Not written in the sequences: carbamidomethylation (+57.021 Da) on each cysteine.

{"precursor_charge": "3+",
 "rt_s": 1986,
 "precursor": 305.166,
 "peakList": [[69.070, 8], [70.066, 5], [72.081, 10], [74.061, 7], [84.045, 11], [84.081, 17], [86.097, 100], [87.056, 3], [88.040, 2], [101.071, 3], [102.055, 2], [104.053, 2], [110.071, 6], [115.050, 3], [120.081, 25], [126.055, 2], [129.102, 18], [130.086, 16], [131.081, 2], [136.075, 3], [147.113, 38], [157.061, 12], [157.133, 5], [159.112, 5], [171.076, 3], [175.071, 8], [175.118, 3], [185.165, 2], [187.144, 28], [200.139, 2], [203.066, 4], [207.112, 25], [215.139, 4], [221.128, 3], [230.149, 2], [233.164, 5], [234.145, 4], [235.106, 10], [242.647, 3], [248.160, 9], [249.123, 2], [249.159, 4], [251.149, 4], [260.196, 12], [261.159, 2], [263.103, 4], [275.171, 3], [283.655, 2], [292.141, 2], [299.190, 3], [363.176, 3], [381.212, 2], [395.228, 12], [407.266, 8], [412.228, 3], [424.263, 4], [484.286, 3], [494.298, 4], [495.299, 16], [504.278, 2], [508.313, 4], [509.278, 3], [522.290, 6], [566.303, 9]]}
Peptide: SLFGFTNK
Assignment confidence: leaning
Peak identities:
| m/z | ion |
|---|---|
| 74.061 | y_1(2+) |
| 84.081 | imm. K-17 |
| 86.097 | imm. L/I |
| 87.056 | imm. N |
| 120.081 | imm. F |
| 129.102 | y_1-18 |
| 130.086 | y_1-17 |
| 131.081 | y_2(2+) |
| 147.113 | y_1 |
| 261.159 | y_2 |
| 283.655 | y_5(2+) |
| 509.278 | y_4 |
| 566.303 | y_5 |

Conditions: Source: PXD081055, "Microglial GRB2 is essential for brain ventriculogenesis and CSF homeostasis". Organism: Mus musculus. The study asks how loss of the adaptor protein GRB2 in microglia affects brain development and cerebrospinal fluid homeostasis. Whole brains from control (Grb2 fl/fl) mice and hydrocephalic mice with microglia-specific Grb2 deletion (Cx3cr1-Cre Grb2 fl/fl) were compared by label-free proteomics. Conditions of this sample: material: whole brain; genotype: wild type (Grb2 fl/fl control). Protease used: trypsin. Recorded with HCD fragmentation (instrument: Q Exactive Plus).